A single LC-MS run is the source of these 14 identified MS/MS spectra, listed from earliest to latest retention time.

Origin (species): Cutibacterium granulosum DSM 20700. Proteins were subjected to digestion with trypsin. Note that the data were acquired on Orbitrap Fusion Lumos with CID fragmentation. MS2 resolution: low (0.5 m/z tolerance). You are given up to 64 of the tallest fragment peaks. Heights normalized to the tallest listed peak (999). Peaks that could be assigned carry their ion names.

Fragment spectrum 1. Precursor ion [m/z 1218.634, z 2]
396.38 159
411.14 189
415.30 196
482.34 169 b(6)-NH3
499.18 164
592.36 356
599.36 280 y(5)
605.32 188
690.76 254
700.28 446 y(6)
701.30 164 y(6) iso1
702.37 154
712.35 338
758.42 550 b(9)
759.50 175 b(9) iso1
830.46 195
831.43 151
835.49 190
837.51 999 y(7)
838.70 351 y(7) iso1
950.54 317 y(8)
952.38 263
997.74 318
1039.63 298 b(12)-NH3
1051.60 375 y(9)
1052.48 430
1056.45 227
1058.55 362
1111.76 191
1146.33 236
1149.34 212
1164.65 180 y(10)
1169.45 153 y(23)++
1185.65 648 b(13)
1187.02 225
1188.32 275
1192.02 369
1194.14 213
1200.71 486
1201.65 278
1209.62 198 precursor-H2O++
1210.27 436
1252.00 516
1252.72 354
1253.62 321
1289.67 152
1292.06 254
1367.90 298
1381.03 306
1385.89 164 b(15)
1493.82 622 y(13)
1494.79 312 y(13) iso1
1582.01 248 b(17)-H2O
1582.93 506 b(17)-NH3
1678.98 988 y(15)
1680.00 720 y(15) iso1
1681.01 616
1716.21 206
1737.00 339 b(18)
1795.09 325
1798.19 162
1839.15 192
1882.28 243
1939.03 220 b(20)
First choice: VVGATAGSDGKLESITLHTTGHER
Posterior probability: 99%

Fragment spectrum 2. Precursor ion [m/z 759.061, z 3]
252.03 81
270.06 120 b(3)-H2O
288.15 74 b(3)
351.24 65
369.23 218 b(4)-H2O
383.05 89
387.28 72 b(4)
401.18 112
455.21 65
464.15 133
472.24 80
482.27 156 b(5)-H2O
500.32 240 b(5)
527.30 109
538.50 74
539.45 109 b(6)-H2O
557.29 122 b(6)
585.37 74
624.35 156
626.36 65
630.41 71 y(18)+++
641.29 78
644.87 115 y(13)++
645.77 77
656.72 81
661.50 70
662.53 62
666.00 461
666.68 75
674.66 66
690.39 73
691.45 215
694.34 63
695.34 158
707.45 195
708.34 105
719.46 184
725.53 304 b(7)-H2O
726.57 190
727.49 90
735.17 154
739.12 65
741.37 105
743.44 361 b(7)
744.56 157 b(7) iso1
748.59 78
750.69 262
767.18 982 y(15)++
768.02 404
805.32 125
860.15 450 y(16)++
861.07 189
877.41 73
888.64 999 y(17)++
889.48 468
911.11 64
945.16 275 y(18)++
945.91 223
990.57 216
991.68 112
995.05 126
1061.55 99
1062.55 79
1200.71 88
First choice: VSTVIGWPM[Oxidation]PHLQGSASVHGAK
Posterior probability: 90%

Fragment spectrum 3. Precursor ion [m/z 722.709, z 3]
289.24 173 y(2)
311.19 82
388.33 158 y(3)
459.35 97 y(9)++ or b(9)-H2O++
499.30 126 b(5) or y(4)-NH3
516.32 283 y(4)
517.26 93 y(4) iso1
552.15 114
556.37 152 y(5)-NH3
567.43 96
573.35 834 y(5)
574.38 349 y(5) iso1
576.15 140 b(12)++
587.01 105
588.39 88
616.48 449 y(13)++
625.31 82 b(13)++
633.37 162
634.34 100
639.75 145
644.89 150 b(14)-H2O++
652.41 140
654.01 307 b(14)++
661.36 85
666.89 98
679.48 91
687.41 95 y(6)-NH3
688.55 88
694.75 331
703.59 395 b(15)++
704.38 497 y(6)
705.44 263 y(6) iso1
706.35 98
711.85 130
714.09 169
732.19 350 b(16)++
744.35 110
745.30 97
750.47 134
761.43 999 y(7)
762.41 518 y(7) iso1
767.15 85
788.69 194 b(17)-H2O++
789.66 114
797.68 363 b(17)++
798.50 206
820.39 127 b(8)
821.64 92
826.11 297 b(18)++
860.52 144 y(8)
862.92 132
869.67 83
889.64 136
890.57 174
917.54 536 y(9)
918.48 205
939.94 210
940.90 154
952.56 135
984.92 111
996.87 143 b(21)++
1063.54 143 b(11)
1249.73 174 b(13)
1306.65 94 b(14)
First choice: SNAILLAHDGASVGVGMGQVNR
Posterior probability: 99%

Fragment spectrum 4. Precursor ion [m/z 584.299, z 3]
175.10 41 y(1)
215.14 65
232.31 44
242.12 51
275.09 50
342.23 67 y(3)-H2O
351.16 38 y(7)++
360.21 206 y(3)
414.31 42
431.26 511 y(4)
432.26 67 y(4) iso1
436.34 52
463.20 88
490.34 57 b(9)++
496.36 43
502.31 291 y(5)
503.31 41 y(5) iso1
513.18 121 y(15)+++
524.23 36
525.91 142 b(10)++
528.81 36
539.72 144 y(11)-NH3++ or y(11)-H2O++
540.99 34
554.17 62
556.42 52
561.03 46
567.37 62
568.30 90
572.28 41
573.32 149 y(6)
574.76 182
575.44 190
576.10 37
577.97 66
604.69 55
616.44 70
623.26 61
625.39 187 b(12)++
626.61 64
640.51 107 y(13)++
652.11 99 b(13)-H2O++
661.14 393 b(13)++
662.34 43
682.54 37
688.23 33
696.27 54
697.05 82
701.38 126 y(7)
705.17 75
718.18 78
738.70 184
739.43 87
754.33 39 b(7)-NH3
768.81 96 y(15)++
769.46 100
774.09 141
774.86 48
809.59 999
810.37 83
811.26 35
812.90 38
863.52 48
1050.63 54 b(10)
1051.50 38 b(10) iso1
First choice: TLQEALDHAAQAAAQGR
Posterior probability: 99%

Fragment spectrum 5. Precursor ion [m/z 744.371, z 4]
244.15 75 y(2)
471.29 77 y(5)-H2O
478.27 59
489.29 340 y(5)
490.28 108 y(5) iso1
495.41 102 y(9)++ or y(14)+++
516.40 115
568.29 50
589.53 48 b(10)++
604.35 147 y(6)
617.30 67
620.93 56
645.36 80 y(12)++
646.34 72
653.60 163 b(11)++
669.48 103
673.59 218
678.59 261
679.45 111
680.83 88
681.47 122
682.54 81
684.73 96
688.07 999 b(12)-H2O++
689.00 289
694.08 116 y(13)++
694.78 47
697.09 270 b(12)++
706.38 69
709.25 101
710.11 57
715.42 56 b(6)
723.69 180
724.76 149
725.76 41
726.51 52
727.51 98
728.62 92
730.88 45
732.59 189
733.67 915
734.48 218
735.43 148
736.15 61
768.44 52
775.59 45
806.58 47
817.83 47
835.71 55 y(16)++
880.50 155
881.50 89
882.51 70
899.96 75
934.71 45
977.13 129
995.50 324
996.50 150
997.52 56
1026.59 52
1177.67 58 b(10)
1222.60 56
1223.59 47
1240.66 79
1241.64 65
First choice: SSYYVDIHVIQSVPPSNVNRDDTGSPK
Posterior probability: 90%

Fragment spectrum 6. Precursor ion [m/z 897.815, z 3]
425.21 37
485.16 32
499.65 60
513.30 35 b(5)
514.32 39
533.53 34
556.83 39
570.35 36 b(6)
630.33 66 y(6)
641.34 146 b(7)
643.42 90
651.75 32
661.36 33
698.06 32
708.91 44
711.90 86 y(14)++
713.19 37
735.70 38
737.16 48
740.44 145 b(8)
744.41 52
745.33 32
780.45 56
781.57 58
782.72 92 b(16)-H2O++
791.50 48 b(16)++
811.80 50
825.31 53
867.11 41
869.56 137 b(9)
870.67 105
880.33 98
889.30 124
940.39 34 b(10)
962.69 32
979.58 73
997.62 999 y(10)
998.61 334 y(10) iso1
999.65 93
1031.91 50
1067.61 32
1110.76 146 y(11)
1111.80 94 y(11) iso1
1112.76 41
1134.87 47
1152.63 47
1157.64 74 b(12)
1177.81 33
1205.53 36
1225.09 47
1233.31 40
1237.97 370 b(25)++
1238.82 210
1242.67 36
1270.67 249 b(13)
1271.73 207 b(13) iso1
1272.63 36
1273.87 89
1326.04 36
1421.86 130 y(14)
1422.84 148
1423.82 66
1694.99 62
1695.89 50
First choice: RAGEVGAVEAGC[Carbamidomethyl]LPTLLPGGRPVTDAK
Posterior probability: 99%

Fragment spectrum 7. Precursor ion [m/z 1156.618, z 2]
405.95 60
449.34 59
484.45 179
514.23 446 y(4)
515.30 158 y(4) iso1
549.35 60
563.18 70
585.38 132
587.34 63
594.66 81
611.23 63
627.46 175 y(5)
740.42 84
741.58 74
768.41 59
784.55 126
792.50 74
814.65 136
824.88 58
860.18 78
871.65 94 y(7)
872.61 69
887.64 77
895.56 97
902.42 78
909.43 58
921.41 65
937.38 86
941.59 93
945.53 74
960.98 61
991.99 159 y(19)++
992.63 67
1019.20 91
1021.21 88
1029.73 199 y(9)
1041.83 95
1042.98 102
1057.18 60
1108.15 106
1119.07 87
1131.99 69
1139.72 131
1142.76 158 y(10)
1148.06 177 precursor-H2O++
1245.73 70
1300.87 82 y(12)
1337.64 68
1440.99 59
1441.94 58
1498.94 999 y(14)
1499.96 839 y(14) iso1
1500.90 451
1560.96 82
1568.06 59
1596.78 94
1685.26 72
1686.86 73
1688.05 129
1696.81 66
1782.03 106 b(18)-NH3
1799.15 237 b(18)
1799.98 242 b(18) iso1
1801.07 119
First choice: TQTPNSGKPTGTLSAMLLPELR
Posterior probability: 90%

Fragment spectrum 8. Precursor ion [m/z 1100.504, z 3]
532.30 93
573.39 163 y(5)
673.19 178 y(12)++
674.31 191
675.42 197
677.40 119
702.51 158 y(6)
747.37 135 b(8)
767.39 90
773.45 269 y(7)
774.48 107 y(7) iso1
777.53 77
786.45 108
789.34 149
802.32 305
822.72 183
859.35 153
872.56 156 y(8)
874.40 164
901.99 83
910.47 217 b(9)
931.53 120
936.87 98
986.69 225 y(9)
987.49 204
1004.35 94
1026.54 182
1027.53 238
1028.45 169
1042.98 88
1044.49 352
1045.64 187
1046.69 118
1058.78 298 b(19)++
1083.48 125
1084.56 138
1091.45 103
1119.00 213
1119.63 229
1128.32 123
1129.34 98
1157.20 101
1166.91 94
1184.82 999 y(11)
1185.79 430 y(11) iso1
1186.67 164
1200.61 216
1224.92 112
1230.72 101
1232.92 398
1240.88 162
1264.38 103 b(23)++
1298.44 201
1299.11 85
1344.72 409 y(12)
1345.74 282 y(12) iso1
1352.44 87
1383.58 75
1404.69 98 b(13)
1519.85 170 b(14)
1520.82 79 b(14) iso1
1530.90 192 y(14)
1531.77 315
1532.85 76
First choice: SKTSGQASYSMEFDSYGEC[Carbamidomethyl]PTNVAEEIIAK
Posterior probability: 90%

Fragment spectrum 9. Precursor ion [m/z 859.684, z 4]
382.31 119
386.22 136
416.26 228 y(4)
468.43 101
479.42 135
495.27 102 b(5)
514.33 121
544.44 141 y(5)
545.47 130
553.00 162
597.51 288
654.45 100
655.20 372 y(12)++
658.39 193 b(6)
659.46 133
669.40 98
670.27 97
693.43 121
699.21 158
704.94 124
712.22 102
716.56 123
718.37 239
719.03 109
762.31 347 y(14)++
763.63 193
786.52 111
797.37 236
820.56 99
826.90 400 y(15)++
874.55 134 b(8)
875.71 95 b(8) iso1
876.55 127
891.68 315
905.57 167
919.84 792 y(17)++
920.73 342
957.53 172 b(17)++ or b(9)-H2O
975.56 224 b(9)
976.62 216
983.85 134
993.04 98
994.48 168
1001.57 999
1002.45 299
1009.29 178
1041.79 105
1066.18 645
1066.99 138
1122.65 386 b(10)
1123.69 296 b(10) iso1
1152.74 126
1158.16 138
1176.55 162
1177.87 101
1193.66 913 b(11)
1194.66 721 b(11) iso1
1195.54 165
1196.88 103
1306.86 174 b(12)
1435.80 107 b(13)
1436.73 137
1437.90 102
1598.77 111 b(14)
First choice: LPGQVYSETFALEYGEETLTVHQDAIKPGSR
Posterior probability: 90%

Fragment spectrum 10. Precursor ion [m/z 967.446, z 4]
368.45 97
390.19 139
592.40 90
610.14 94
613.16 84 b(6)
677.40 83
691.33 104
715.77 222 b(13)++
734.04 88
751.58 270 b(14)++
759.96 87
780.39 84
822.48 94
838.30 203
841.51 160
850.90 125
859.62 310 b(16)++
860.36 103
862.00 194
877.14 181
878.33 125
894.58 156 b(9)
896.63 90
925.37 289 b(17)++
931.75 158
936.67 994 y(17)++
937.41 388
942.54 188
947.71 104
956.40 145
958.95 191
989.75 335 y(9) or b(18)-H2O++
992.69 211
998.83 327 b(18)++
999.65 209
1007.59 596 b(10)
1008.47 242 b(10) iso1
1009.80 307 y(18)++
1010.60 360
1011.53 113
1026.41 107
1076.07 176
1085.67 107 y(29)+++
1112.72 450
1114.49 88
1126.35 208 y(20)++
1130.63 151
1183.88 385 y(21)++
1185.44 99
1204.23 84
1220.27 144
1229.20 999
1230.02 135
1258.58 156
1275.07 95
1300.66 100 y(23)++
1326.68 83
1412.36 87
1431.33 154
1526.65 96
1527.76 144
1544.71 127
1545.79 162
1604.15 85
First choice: GGLFHTSGHLPYYADTMFPPMLADEERDAEGNVTK
Posterior probability: 90%

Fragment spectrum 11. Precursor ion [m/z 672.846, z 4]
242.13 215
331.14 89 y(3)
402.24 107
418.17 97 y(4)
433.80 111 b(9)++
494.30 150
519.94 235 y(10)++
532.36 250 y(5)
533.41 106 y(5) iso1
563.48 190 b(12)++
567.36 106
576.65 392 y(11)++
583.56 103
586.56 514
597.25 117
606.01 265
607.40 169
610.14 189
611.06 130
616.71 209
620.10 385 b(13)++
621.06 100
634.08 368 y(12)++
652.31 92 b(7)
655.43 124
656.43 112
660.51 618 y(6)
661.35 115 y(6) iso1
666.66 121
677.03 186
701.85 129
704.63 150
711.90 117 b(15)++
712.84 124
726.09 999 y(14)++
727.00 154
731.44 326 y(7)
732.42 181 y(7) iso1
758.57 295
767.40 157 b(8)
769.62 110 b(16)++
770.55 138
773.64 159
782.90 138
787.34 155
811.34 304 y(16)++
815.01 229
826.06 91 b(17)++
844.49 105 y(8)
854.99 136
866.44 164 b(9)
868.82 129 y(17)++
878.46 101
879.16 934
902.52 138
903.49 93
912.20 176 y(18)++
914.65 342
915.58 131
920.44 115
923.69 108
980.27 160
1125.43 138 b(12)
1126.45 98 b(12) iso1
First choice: AGAHAMIDVSDGLIADLGHIAQNSGVR
Posterior probability: 99%

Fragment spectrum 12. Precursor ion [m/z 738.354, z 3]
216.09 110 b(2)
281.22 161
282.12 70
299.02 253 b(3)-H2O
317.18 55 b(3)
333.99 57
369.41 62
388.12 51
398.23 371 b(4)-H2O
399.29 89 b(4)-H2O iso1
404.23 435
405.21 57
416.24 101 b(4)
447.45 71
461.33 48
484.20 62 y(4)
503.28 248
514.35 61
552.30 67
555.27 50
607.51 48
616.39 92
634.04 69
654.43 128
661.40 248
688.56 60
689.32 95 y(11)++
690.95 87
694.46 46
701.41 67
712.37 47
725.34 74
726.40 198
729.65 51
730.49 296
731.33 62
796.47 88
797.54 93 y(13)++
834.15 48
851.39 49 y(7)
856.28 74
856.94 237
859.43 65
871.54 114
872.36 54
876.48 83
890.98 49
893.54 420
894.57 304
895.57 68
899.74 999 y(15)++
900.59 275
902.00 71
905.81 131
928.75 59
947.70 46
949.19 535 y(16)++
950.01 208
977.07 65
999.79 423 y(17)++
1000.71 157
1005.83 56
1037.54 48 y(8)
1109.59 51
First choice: NTTVGFTDLNLWYFGDHGR
Posterior probability: 99%

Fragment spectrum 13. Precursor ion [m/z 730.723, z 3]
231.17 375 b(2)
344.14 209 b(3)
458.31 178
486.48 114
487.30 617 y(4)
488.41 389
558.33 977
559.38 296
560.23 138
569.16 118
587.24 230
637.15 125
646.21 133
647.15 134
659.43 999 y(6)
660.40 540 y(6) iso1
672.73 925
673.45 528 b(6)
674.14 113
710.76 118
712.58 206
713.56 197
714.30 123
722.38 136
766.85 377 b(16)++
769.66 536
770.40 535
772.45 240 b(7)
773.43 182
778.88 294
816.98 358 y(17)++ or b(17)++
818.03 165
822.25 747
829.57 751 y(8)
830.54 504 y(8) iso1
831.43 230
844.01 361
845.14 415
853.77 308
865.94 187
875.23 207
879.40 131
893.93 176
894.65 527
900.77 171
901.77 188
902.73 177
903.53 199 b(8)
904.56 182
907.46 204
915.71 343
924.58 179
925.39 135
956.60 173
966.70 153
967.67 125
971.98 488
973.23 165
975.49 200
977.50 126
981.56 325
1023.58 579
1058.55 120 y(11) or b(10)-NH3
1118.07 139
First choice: VMIVDDVMATGGTAVATANLLK
Posterior probability: 99%

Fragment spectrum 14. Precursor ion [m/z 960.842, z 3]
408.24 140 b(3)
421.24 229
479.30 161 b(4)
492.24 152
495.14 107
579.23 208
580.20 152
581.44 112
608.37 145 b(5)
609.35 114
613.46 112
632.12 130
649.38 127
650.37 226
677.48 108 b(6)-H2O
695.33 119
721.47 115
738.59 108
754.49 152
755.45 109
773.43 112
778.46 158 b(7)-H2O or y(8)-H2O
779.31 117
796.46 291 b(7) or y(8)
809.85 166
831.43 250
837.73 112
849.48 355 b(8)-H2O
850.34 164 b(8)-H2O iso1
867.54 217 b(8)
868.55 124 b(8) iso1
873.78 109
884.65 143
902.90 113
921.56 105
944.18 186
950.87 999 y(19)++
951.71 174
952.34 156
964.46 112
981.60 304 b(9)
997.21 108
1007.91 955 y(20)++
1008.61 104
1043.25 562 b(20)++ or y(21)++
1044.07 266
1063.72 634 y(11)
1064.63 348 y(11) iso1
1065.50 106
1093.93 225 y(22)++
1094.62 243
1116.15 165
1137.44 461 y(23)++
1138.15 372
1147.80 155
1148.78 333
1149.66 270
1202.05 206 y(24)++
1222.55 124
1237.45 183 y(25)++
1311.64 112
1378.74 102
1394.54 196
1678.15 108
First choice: LFFAESTANPLADILDVPAVAAVAHEAK
Posterior probability: 90%